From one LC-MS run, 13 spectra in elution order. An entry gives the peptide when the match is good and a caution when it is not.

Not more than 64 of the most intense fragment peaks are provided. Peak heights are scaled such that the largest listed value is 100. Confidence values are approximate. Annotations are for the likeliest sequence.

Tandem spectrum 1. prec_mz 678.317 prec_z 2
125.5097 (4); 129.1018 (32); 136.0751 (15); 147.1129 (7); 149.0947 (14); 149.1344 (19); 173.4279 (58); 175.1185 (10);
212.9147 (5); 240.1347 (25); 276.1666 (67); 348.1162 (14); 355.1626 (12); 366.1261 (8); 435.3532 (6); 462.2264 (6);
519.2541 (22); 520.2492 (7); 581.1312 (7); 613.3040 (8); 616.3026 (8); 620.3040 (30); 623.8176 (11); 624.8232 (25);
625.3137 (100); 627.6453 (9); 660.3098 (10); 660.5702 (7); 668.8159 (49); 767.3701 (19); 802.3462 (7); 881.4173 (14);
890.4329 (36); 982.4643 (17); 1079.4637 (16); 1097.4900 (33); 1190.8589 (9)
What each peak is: y1 at 175.1185 | y2 at 276.1666 | y4 at 462.2264 | y5 at 519.2541 | y6 at 620.3040 | y7 at 767.3701 | y8 at 881.4173 | y9 at 982.4643 | y10 at 1097.4900 | y11²⁺ at 613.3040 | b10 at 1079.4637 | b2-H2O at 240.1347 | b3-H2O at 355.1626 | prec-H2O²⁺ at 668.8159
Interpretation: EKDTNFTGADTR isolated at M+1 (prob. 0.99)
Residues the ladder does not order: A9-D10

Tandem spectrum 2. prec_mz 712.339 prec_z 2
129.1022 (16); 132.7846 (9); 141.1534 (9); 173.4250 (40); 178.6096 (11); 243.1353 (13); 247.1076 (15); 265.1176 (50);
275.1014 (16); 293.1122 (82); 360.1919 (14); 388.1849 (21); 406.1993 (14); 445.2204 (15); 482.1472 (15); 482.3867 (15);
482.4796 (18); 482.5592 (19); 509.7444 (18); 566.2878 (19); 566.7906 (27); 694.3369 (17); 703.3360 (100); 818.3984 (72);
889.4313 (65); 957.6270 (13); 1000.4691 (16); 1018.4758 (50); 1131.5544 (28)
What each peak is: y7 at 818.3984 | y8 at 889.4313 | y8²⁺ at 445.2204 | y9 at 1018.4758 | y9²⁺ at 509.7444 | y10 at 1131.5544 | y10²⁺ at 566.2878 | b2 at 293.1122 | b3 at 406.1993 | y1-H2O at 129.1022 | y9-H2O at 1000.4691 | b2-H2O at 275.1014 | b3-H2O at 388.1849 | a2 at 265.1176 | prec-H2O²⁺ at 703.3360 | int(IE) at 243.1353
Interpretation: EYIEAGK(+58.01)DQQGK (prob. 0.35); alternatively another sequence or form (prob. 0.65)

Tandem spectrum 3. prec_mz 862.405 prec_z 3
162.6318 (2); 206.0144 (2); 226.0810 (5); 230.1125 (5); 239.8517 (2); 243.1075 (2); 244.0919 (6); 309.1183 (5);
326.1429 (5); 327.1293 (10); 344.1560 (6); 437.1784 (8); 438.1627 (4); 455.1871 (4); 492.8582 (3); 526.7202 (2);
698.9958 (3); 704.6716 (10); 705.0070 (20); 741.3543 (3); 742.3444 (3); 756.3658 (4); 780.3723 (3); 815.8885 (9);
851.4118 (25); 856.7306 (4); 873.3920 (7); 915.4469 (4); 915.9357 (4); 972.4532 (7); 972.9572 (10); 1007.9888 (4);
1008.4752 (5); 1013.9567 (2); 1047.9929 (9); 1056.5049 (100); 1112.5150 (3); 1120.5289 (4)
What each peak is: y15²⁺ at 780.3723 | y16²⁺ at 815.8885 | y17²⁺ at 851.4118 | y18²⁺ at 915.4469 | y19²⁺ at 972.4532 | y20²⁺ at 1007.9888 | y21²⁺ at 1056.5049 | y22²⁺ at 1120.5289 | b2 at 244.0919 | y21-NH3²⁺ at 1047.9929 | b2-H2O at 226.0810 | b3-H2O at 327.1293 | b4-H2O at 455.1871 | int(TQ) at 230.1125 | int(NQ) at 243.1075 | int(NTQ-H2O) at 326.1429 | int(NTQ) at 344.1560 | y19²⁺ 13C at 972.9572
Interpretation: ENTQPANQAAEQGAEARPAEGTSTR isolated at M+1 (prob. 0.90)
Residues the ladder does not order: E1-N2, E11-R25

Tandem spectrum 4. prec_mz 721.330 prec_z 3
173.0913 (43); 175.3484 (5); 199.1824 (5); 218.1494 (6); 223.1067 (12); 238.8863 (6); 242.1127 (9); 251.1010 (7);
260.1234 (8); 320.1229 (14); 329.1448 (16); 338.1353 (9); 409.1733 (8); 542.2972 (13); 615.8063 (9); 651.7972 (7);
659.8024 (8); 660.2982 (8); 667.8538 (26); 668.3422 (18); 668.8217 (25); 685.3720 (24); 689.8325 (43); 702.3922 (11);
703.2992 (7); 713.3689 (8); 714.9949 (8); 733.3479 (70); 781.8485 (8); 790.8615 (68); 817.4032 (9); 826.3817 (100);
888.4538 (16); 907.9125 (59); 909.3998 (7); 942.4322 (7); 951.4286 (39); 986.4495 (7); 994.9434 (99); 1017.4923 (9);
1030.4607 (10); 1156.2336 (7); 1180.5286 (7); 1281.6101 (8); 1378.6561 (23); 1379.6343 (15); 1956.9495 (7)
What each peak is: y2 at 218.1494 | y6 at 702.3922 | y8 at 888.4538 | y9 at 1017.4923 | y11 at 1281.6101 | y12 at 1378.6561 | y12²⁺ at 689.8325 | y13²⁺ at 733.3479 | y14²⁺ at 790.8615 | y15²⁺ at 826.3817 | y16²⁺ at 907.9125 | y17²⁺ at 951.4286 | y18²⁺ at 994.9434 | y19²⁺ at 1030.4607 | b2 at 173.0913 | b3 at 260.1234 | y14-H2O²⁺ at 781.8485 | b3-H2O at 242.1127 | b4-H2O at 329.1448 | prec-H2O³⁺ at 714.9949 | int(SY-CO) at 223.1067 | int(SY) at 251.1010 | int(SSY-H2O) at 320.1229 | int(SSY) at 338.1353 | int(ASSY) at 409.1733
Interpretation: TASSYADSPTYEADREQAAK isolated at M+1 (prob. 0.99)
Residues the ladder does not order: T10-Y11, A13-D14, R15-A18, A19-K20

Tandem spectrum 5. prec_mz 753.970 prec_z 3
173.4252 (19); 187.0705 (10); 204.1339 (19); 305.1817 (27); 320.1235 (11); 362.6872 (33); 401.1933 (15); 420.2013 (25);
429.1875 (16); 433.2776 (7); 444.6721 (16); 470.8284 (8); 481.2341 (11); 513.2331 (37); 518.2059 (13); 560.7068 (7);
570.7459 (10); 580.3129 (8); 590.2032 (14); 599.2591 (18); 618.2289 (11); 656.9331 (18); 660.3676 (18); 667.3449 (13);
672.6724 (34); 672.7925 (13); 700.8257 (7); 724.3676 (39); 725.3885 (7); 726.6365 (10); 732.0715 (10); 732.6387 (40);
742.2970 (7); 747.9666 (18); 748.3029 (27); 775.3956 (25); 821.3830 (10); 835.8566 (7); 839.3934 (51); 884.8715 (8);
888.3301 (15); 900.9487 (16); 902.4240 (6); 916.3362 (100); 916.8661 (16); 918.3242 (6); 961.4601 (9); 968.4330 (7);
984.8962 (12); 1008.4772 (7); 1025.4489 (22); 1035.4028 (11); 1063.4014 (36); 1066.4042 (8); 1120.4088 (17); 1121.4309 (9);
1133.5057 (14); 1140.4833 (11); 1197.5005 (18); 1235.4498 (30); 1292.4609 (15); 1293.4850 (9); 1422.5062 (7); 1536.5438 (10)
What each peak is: y2 at 204.1339 | y3 at 305.1817 | y4 at 433.2776 | y5 at 580.3129 | y6 at 667.3449 | y7 at 724.3676 | y7²⁺ at 362.6872 | y8 at 839.3934 | y8²⁺ at 420.2013 | y9 at 968.4330 | y10 at 1025.4489 | y10²⁺ at 513.2331 | y11 at 1140.4833 | y11²⁺ at 570.7459 | y12 at 1197.5005 | y12²⁺ at 599.2591 | y13²⁺ at 672.7925 | y15²⁺ at 835.8566 | y17²⁺ at 984.8962 | y17³⁺ at 656.9331 | b4 at 429.1875 | b5 at 590.2032 | b7 at 916.3362 | b8 at 1063.4014 | b9 at 1120.4088 | b9²⁺ at 560.7068 | b10 at 1235.4498 | b10²⁺ at 618.2289 | b11 at 1292.4609 | b13 at 1536.5438 | y7-CH4SO at 660.3676 | y8-CH4SO at 775.3956 | y8-H2O at 821.3830 | y10-CH4SO at 961.4601 | y10-CH4SO²⁺ at 481.2341 | y12-CH4SO at 1133.5057 | a4 at 401.1933 | a7 at 888.3301 | a8 at 1035.4028 | prec-CH4SO³⁺ at 732.6387 | prec-H2O³⁺ at 747.9666 | prec-NH3³⁺ at 748.3029 | int(GE) at 187.0705 | int(FGD) at 320.1235
Interpretation: AGYHC[+58.0055]YYFGDGEDGSM[+15.9949]KTGK (prob. 0.90)

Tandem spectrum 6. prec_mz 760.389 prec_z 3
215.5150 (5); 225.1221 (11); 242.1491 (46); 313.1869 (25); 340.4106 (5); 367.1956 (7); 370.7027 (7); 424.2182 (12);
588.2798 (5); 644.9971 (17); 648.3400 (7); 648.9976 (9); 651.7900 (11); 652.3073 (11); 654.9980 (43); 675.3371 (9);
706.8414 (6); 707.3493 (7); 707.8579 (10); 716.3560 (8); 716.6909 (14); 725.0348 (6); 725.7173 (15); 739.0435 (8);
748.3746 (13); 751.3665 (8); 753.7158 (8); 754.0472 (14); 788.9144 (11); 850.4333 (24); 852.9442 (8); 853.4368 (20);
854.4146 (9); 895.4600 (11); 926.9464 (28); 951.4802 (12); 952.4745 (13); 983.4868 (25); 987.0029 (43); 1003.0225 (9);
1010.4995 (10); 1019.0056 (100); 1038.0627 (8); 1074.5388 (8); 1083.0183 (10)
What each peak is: y3 at 367.1956 | y4 at 424.2182 | y8 at 850.4333 | y9 at 951.4802 | y12²⁺ at 675.3371 | y14²⁺ at 788.9144 | y15²⁺ at 853.4368 | y16²⁺ at 926.9464 | y17²⁺ at 983.4868 | y18²⁺ at 1019.0056 | y19²⁺ at 1083.0183 | b2 at 242.1491 | b3 at 313.1869 | y11-H2O²⁺ at 588.2798 | y18-CH4SO²⁺ at 987.0029 | y18-NH3²⁺ at 1010.4995 | y19-NH3²⁺ at 1074.5388 | b2-NH3 at 225.1221 | prec-H2O³⁺ at 754.0472
Interpretation: IQAIM(+15.99)ENLRQNTPTEVGGYK isolated at M+1 (prob. 0.99)
Residues the ladder does not order: N7-L8, R9-N11, P13-V16, G18-K20

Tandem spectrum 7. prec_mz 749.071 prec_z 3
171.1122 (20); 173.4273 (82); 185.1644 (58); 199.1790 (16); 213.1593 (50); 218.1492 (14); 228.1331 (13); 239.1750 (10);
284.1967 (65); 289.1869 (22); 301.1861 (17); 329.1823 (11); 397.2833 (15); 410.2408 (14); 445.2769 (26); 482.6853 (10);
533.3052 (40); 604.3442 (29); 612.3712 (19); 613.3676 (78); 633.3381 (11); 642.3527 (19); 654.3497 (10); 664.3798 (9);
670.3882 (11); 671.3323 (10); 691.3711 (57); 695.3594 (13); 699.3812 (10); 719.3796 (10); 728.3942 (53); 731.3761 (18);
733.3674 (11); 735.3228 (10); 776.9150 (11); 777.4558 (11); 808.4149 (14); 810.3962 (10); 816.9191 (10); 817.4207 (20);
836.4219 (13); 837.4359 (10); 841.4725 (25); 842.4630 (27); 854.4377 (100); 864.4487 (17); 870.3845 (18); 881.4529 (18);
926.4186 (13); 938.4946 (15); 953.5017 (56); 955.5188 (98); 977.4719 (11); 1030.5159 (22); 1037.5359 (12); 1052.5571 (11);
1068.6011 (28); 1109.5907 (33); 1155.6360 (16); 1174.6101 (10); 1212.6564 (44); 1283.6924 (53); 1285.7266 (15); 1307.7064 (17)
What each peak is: y5 at 533.3052 | y6 at 604.3442 | y7 at 691.3711 | y8 at 854.4377 | y9 at 953.5017 | y11 at 1109.5907 | y13 at 1307.7064 | y13²⁺ at 654.3497 | y16²⁺ at 816.9191 | y20²⁺ at 1037.5359 | b2 at 171.1122 | b3 at 284.1967 | b4 at 397.2833 | b6 at 612.3712 | y8-H2O at 836.4219 | y16-NH3²⁺ at 808.4149 | b12-H2O at 1174.6101 | int(INT) at 329.1823 | y16²⁺ 13C at 817.4207
Interpretation: AVIINTPNNPTGVVYSAGTLSR isolated at M+1 (prob. 0.95)
Residues the ladder does not order: A1-V2, N5-T6, P7-N9, P10-T11, G12-V13, G18-R22

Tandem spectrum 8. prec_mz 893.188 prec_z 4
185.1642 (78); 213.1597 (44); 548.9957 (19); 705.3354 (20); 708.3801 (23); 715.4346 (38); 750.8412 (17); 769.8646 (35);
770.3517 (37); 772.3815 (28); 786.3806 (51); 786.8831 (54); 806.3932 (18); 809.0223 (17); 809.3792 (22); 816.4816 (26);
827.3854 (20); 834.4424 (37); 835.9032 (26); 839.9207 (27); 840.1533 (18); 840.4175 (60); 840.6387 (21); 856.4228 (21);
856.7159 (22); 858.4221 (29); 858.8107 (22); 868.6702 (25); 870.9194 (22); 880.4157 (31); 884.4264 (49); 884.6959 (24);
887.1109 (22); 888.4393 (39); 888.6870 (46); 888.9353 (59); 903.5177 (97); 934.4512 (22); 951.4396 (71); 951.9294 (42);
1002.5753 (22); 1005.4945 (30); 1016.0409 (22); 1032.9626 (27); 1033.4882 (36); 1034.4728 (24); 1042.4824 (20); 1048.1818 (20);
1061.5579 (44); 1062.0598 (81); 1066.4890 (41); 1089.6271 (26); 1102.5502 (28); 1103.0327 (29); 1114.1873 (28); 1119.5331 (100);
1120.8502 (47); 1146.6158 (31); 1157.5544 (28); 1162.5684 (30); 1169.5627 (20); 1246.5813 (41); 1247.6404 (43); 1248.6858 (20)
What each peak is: y7 at 715.4346 | y8 at 816.4816 | y9 at 903.5177 | y10 at 1002.5753 | y11 at 1089.6271 | y12 at 1146.6158 | y16²⁺ at 834.4424 | y30³⁺ at 1119.5331 | b2 at 213.1597 | b8 at 858.4221 | b12²⁺ at 705.3354 | b13²⁺ at 769.8646 | b16²⁺ at 951.4396 | b17²⁺ at 1032.9626 | b21³⁺ at 827.3854 | b8-H2O at 840.4175 | a2 at 185.1642 | prec-H2O⁴⁺ at 888.4393 | prec-NH3⁴⁺ at 888.6870 | prec-NH3⁴⁺ 13C at 888.9353
Interpretation: VLSEQTAEREEHETFDYKETGSVSTGLGDLLK isolated at M+1 (prob. 0.90)
Residues the ladder does not order: V1-L2, S3-E8, R9-H12, T14-D16, K18-T20, G26-K32

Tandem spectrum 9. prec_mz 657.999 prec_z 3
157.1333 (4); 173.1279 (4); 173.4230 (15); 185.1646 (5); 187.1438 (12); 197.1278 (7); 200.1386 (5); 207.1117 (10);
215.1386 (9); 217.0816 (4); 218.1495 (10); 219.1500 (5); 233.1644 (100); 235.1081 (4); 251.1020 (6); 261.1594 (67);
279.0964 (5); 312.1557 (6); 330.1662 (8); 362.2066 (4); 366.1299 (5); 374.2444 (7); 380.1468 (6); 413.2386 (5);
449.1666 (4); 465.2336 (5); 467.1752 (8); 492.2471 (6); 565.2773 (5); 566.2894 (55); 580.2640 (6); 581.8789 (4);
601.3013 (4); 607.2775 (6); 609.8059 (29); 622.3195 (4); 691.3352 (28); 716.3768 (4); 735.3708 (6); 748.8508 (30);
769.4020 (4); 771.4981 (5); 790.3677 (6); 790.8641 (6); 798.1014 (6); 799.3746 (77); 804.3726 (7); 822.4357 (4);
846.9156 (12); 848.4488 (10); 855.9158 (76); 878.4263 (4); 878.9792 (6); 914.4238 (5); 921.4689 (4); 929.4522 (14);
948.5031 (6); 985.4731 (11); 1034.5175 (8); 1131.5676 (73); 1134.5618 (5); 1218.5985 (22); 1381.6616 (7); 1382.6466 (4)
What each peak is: y2 at 218.1495 | y4 at 492.2471 | y5 at 607.2775 | y6 at 735.3708 | y7 at 848.4488 | y9 at 1034.5175 | y10 at 1131.5676 | y10²⁺ at 566.2894 | y11 at 1218.5985 | y11²⁺ at 609.8059 | y12 at 1381.6616 | y12²⁺ at 691.3352 | y13²⁺ at 748.8508 | y14²⁺ at 799.3746 | y15²⁺ at 855.9158 | y16²⁺ at 929.4522 | b2 at 261.1594 | b3 at 374.2444 | y2-H2O at 200.1386 | y14-H2O²⁺ at 790.3677 | y14-NH3²⁺ at 790.8641 | y15-H2O²⁺ at 846.9156 | a2 at 233.1644 | int(LT-CO) at 187.1438 | int(LT-H2O) at 197.1278 | int(LT) at 215.1386 | int(TD) at 217.0816 | int(YS) at 251.1020 | int(DY) at 279.0964 | int(LTD-H2O) at 312.1557 | int(LTD) at 330.1662 | int(FLT) at 362.2066 | int(DYS) at 366.1299 | int(TDY) at 380.1468 | int(TDYS) at 467.1752
Interpretation: LFLTDYSPGELKDC[+58.0055]IAK isolated at M+1 (prob. 0.90)

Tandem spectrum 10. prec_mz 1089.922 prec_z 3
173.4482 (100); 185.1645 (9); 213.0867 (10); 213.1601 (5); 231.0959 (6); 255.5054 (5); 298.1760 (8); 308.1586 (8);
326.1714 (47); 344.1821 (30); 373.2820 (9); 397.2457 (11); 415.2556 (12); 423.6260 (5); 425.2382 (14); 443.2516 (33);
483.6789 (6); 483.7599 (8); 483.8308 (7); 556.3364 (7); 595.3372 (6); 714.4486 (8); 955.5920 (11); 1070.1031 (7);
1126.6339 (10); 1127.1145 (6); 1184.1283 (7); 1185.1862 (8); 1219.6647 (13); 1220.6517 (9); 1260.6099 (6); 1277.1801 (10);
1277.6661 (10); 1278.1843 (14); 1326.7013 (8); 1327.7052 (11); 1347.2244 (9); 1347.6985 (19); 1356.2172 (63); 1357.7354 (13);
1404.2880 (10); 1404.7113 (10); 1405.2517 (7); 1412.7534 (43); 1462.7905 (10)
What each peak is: y3 at 373.2820 | y6 at 714.4486 | y8 at 955.5920 | y18²⁺ at 1070.1031 | y19²⁺ at 1126.6339 | y20²⁺ at 1184.1283 | y21²⁺ at 1219.6647 | y23²⁺ at 1327.7052 | y24²⁺ at 1356.2172 | y25²⁺ at 1412.7534 | b2 at 231.0959 | b3 at 344.1821 | b4 at 443.2516 | b5 at 556.3364 | y24-H2O²⁺ at 1347.2244 | y24-NH3²⁺ at 1347.6985 | b2-H2O at 213.0867 | b3-H2O at 326.1714 | b4-H2O at 425.2382 | b6-H2O at 595.3372 | a4 at 415.2556 | int(LV-CO) at 185.1645 | int(LV) at 213.1601
Interpretation: ETLVIGTDADINTLDLQKQQDQINNIILK isolated at M+1 (prob. 0.90)
Residues the ladder does not order: E1-T2, T7-D8, N12-D21, Q22-I23, N24-I26, I27-K29

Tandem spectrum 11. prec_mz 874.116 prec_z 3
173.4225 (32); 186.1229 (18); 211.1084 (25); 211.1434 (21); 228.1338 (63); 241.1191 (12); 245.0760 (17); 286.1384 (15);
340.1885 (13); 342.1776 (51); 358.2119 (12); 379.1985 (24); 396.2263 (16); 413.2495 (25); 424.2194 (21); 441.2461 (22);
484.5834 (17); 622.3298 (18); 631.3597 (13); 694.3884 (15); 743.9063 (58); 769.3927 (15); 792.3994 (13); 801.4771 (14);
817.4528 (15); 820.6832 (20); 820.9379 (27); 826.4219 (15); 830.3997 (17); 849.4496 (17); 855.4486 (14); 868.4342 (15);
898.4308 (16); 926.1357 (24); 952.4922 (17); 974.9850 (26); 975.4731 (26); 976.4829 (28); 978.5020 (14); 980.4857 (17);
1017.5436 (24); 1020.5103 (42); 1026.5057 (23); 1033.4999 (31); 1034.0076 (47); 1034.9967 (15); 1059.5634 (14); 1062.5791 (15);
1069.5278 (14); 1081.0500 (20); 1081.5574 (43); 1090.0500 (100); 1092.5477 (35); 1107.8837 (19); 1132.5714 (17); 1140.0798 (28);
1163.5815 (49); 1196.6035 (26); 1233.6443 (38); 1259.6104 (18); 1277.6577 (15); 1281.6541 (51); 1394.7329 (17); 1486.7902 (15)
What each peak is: y5 at 631.3597 | y7 at 801.4771 | y9 at 1017.5436 | y11 at 1281.6541 | y12 at 1394.7329 | y15²⁺ at 868.4342 | y17²⁺ at 976.4829 | y18²⁺ at 1033.4999 | y19²⁺ at 1090.0500 | y21²⁺ at 1196.6035 | b2 at 228.1338 | b3 at 342.1776 | b4 at 441.2461 | y10-NH3 at 1163.5815 | y19-H2O²⁺ at 1081.0500 | y19-NH3²⁺ at 1081.5574 | b2-NH3 at 211.1084 | b4-NH3 at 424.2194 | a4 at 413.2495 | int(DAV) at 286.1384 | y18²⁺ 13C at 1034.0076
Interpretation: LNNVLNSEFGHITYTDAVELLEK isolated at M+1 (prob. 0.99)
Residues the ladder does not order: L1-N2, S7-E8, F9-H11, T13-Y14, T15-D16, A17-V18, E19-K23

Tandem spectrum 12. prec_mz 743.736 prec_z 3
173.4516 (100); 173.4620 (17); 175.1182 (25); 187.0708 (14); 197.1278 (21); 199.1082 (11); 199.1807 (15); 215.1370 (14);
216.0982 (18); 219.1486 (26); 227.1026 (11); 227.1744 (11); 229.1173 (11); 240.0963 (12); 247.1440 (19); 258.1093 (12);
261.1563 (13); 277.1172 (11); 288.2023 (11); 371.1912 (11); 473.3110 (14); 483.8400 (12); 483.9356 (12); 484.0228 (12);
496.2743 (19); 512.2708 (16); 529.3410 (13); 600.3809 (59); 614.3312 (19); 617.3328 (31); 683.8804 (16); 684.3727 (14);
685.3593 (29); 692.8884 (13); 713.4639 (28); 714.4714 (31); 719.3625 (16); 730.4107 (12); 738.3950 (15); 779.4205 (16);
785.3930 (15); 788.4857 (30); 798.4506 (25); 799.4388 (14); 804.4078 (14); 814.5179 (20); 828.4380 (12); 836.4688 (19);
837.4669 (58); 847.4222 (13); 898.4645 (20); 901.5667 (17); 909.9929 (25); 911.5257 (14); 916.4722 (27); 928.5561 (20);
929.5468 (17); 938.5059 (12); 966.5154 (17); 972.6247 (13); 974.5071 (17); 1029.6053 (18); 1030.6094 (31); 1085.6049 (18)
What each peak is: y1 at 175.1182 | y2 at 288.2023 | y4 at 529.3410 | y5 at 600.3809 | y6 at 713.4639 | y7 at 814.5179 | y8 at 928.5561 | y9 at 1029.6053 | b2 at 247.1440 | b5 at 617.3328 | b6 at 730.4107 | y8-NH3 at 911.5257 | a2 at 219.1486 | int(EQL) at 371.1912 | y6 13C at 714.4714 | y9 13C at 1030.6094
Interpretation: FVEQLIDPEQTNTLAQILR isolated at M+1 (prob. 0.99)
Residues the ladder does not order: F1-V2, E3-L5, D7-Q10, Q16-I17

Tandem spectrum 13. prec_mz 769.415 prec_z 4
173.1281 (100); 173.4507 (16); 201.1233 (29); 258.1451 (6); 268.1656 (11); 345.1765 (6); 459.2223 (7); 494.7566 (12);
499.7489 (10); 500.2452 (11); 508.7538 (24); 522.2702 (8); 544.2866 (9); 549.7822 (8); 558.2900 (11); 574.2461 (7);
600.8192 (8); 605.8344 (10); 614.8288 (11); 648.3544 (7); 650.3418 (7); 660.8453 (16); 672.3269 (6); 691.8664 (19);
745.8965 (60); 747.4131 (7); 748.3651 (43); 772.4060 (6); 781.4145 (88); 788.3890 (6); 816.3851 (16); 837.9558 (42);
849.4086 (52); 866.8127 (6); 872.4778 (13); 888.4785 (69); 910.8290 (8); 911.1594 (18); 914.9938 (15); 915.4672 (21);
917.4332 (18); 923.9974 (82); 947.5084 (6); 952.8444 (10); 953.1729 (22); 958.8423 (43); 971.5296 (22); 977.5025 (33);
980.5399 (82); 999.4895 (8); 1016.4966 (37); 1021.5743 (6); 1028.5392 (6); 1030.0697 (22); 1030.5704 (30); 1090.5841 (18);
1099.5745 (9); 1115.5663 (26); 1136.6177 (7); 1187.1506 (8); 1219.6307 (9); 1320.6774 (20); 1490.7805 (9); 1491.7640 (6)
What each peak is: y4 at 522.2702 | y6 at 748.3651 | y7 at 849.4086 | y8 at 977.5025 | y9 at 1090.5841 | y10 at 1219.6307 | y11 at 1320.6774 | y11²⁺ at 660.8453 | y13 at 1490.7805 | y13²⁺ at 745.8965 | y14²⁺ at 781.4145 | y15²⁺ at 837.9558 | y16²⁺ at 888.4785 | y17²⁺ at 923.9974 | y18²⁺ at 980.5399 | y19²⁺ at 1030.0697 | y21²⁺ at 1136.6177 | y22²⁺ at 1187.1506 | y24³⁺ at 872.4778 | y25³⁺ at 910.8290 | y27³⁺ at 958.8423 | b2 at 201.1233 | b3 at 258.1451 | b4 at 345.1765 | b6 at 574.2461 | b9 at 917.4332 | b9²⁺ at 459.2223 | b10 at 1016.4966 | b10²⁺ at 508.7538 | b11 at 1115.5663 | b11²⁺ at 558.2900 | b12²⁺ at 614.8288 | b13²⁺ at 650.3418 | y14-H2O²⁺ at 772.4060 | y17-H2O²⁺ at 914.9938 | y18-H2O²⁺ at 971.5296 | b10-H2O²⁺ at 499.7489 | b10-NH3²⁺ at 500.2452 | b14-H2O²⁺ at 691.8664 | a2 at 173.1281 | y25³⁺ 13C at 911.1594 | y19²⁺ 13C at 1030.5704
Interpretation: SLGSN(+0.98)NKTNVVLATLAGLTELKTPEEFAR (prob. 0.50); alternatively SLGSNN(+0.98)KTNVVLATLAGLTELKTPEEFAR (prob. 0.45)
Positional isomers that this scan does not fully resolve.

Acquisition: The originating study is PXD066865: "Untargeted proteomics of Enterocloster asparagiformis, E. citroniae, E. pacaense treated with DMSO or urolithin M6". Anaerobic cultures treated 4 h with 50 µM urolithin M6 or DMSO; cells pelleted, PBS-washed, sonicated in Tris/NaCl lysis buffer with protease inhibitors; soluble proteins analysed by untargeted LC-MS/MS on an Orbitrap Fusion. The sample: material: cell lysate; treatment: vehicle (DMSO); time: 4 h. Proteolysis was carried out with trypsin. What were the spectra measured on? Orbitrap Fusion.